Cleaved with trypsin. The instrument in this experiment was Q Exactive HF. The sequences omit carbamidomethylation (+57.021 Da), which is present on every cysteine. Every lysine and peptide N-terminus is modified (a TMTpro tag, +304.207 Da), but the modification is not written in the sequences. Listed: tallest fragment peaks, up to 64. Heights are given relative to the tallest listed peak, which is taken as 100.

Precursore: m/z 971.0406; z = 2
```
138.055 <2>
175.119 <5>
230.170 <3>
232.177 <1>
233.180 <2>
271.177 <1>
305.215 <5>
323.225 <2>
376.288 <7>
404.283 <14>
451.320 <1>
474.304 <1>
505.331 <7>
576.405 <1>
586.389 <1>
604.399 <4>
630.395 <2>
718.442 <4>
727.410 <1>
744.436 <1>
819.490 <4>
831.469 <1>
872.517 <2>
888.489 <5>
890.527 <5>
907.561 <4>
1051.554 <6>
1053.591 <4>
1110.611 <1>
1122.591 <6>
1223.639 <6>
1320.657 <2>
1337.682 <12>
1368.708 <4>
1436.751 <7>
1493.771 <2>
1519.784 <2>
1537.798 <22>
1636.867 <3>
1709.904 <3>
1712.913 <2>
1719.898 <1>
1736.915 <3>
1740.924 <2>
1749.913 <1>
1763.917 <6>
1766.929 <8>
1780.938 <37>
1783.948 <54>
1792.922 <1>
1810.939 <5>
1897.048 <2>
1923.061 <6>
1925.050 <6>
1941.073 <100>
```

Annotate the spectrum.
[(175.119, "y1"), (474.304, "y4"), (630.395, "y6"), (744.436, "y7"), (831.469, "y8"), (888.489, "y9"), (1051.554, "y10"), (1122.591, "y11"), (1223.639, "y12"), (1337.682, "y13"), (1436.751, "y14"), (1537.798, "y15"), (404.283, "b1"), (505.331, "b2"), (604.399, "b3"), (718.442, "b4"), (819.490, "b5"), (890.527, "b6"), (1053.591, "b7"), (1110.611, "b8"), (1368.708, "b11"), (271.177, "y2-NH3"), (727.410, "y7-NH3"), (1320.657, "y13-NH3"), (1519.784, "y15-H2O"), (586.389, "b3-H2O"), (872.517, "b6-H2O"), (376.288, "a1"), (576.405, "a3"), (1941.073, "precursor"), (305.215, "whole tag")]

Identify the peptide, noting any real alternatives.
VTVNTAYGSNGVSVLR (near certain, 99%)

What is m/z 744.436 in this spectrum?
Peak m/z 744.436 -> y7: the last 7 residues (NGVSVLR), charge 1+.

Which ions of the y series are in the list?
y1, y4, y6, y7, y8, y9, y10, y11, y12, y13, y14 and y15.

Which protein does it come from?
Neuroplastin (Nptn, P97546), residues 87 to 102.